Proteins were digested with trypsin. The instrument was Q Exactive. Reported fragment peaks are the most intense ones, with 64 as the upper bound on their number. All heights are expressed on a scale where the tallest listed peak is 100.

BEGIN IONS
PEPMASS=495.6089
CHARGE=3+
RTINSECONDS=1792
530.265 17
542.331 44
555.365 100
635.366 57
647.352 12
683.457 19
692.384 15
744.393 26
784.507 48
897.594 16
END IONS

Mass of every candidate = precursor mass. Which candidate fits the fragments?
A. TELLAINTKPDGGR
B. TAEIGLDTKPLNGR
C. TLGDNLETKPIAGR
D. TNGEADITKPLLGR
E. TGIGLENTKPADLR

It's D: TNGEADITKPLLGR.

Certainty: near certain
Fragment ions: y5 = 555.365 | y12^2+ = 635.366 | y7 = 784.507 | y10^2+ = 542.331 | y6 = 683.457 | y8 = 897.594 | y13^2+ = 692.384